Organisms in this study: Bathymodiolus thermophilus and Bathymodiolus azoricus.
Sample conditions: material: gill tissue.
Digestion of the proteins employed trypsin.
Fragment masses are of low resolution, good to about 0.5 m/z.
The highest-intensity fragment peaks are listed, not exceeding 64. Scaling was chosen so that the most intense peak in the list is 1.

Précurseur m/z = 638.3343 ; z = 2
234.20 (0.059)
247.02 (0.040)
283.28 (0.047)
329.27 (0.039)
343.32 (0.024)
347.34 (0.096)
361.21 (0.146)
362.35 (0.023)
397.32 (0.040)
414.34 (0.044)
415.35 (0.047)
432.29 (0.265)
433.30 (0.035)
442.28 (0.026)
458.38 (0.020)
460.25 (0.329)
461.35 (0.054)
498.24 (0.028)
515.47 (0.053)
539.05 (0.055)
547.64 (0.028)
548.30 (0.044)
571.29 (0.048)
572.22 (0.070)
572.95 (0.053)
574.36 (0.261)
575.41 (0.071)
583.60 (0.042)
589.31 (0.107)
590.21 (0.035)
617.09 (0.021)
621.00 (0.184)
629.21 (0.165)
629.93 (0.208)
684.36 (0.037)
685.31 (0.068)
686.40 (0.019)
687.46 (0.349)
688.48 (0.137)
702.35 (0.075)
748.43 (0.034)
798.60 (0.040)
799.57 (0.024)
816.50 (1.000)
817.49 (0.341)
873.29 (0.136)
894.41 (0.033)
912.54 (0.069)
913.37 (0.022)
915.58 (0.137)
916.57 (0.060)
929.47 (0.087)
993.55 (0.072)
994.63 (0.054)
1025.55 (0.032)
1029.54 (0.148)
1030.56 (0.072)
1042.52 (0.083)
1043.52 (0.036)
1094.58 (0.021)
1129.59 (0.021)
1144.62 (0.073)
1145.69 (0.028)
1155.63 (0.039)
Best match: MDNVEINIISK - confident
Theoretical neutral mass: 1274.6540 Da
Bond coverage: 9 of 10
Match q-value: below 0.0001
Neutral mass: 1274.654 Da
Order not fixed by the main ion series: N7-I8
Matched peaks: y2 (234.20), b2 (247.02), y3-H2O (329.27), y3 (347.34), b3 (361.21), b3 M+1 (362.35), a4 (432.29), b4 or y4 (460.25), y9++ (515.47), b5-H2O (571.29), b5-NH3 (572.22), y10++ (572.95), y5 (574.36), y5 M+1 (575.41), b5 (589.31), b5 M+1 (590.21), parent-H2O++ (629.21), b6-H2O (684.36), b6-NH3 (685.31), b6-NH3 M+1 (686.40), y6 (687.46), y6 M+1 (688.48), b6 (702.35), y7 (816.50), y7 M+1 (817.49), y8 (915.58), y8 M+1 (916.57), b8 (929.47), b9-NH3 (1025.55), y9 (1029.54), y9 M+1 (1030.56), b9 (1042.52), b9 M+1 (1043.52), b10 (1129.59), y10 (1144.62), y10 M+1 (1145.69)